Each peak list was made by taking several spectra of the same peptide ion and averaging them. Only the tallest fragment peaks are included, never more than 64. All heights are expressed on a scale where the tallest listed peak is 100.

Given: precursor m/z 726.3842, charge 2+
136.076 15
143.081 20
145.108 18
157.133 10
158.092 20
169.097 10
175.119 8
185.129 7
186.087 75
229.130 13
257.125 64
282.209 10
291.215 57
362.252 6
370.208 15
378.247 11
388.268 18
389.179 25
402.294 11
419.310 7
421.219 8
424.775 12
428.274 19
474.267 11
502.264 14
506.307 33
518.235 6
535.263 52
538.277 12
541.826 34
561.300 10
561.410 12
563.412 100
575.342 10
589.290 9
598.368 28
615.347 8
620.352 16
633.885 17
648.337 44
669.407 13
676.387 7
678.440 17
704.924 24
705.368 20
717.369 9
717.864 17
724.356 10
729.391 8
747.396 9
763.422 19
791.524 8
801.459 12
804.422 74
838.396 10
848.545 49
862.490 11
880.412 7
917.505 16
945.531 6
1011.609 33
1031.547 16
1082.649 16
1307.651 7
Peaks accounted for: y1 (175.119); y4 (474.267); y5 (561.300); y7 (747.396); y9 (917.505); y10 (1031.547); b2 (421.219); b3 (535.263); b5 (705.368); y1-17 (158.092); y7-18 (729.391); b3-17 (518.235); p-17^2+ (717.864); whole tag (145.108)
Leading candidate: [+144.1021]-FENLGVSSLGER (almost certain, 99%)
PTMs: an iTRAQ 4-plex tag on the N-terminus; Elemental formula: C60[13C]3H102N17[15N]O21; Calculated monoisotopic mass: 1450.7538 Da; Matched intensity: 17%; Bond coverage: 6 of 11

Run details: Taxon: Plasmodium falciparum. MS/MS fragmentation: HCD.